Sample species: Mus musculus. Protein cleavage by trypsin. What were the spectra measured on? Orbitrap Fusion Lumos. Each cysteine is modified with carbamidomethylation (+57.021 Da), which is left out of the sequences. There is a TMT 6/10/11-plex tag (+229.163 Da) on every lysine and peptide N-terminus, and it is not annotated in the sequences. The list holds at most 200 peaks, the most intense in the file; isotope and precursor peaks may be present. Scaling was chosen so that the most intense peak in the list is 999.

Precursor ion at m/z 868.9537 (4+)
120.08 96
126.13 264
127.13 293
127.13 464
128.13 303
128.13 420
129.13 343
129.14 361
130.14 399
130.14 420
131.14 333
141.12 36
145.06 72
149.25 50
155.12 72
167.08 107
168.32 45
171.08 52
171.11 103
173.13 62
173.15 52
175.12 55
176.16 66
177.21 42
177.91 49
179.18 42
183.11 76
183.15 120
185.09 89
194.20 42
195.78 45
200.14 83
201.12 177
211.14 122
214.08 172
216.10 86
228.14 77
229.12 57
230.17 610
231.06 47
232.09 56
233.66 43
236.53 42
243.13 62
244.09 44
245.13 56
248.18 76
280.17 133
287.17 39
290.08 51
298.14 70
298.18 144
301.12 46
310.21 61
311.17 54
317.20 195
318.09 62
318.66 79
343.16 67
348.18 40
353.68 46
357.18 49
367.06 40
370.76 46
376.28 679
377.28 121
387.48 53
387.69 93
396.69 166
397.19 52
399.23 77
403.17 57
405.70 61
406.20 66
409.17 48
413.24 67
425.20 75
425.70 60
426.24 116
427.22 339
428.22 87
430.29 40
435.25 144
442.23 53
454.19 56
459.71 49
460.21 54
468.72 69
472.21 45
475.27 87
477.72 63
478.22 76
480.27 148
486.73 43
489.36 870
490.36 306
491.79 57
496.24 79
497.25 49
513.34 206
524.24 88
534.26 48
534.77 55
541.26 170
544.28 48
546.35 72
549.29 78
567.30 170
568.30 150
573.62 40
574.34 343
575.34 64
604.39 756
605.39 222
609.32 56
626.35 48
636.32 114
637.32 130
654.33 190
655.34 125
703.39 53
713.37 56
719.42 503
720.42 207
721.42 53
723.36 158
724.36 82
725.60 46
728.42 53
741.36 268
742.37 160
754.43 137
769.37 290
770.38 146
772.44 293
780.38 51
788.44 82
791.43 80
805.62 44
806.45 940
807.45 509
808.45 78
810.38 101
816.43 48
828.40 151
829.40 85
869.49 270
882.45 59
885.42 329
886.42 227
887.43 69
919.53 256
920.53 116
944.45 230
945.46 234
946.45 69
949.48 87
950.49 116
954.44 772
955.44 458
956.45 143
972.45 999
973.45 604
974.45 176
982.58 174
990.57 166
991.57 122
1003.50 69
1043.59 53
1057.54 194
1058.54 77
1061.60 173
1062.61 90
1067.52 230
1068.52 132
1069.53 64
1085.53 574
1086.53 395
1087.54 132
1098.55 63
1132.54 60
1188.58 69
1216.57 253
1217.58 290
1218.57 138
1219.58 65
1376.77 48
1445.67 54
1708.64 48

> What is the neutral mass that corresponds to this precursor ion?
Multiplying (m/z − 1.00728) by 4 gives a neutral mass of 3471.786 Da.

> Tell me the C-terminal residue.
It is lysine (K).

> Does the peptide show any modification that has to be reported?
Yes, deamidation on N26.

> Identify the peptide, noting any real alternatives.
SYSSSSGSLMPSLENLDLSQVAAISN(deam)DLK
Confidence: 0.99

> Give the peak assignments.
mz,ion
126.13,tag reporter
127.13,tag reporter
127.13,tag reporter
128.13,tag reporter
128.13,tag reporter
129.13,tag reporter
129.14,tag reporter
130.14,tag reporter
130.14,tag reporter
131.14,tag reporter
145.06,internal-SG
167.08,internal-PS-H2O
171.11,internal-VA
173.13,internal-SL-CO
183.11,internal-SL-H2O
185.09,internal-PS
200.14,internal-NL-CO
201.12,internal-SL
214.08,internal-SSG-H2O
216.10,internal-SQ
228.14,internal-NL
229.12,internal-LD
230.17,whole tag
231.06,internal-N(deam)D
232.09,internal-SSG
243.13,internal-LE
244.09,internal-EN
280.17,internal-PSL-H2O
298.18,internal-PSL
317.20,b1
318.09,internal-SN(deam)D
343.16,internal-NLD
357.18,internal-LEN
376.28,y1
377.28,y1+i
427.22,internal-PSLE
428.22,internal-PSLE+i
472.21,internal-ENLD
480.27,b2
489.36,y2
490.36,y2+i
541.26,internal-PSLEN
549.29,b3-H2O
567.30,b3
604.39,y3
605.39,y3+i
636.32,b4-H2O
654.33,b4
655.34,b4+i
713.37,a5
719.42,y4
720.42,y4+i
721.42,y4+2i
723.36,b5-H2O
724.36,b5-H2O+i
741.36,b5
742.37,b5+i
788.44,y5-H2O
806.45,y5
807.45,y5+i
808.45,y5+2i
810.38,b6-H2O
828.40,b6
829.40,b6+i
885.42,b7
886.42,b7+i
887.43,b7+2i
919.53,y6
920.53,y6+i
944.45,a8
945.46,a8+i
954.44,b8-H2O
955.44,b8-H2O+i
956.45,b8-H2O+2i
972.45,b8
973.45,b8+i
974.45,b8+2i
990.57,y7
991.57,y7+i
1043.59,y8-H2O
1057.54,a9
1058.54,a9+i
1061.60,y8
1062.61,y8+i
1067.52,b9-H2O
1068.52,b9-H2O+i
1085.53,b9
1086.53,b9+i
1087.54,b9+2i
1188.58,a10
1216.57,b10
1217.58,b10+i
1218.57,b10+2i
1219.58,b10+3i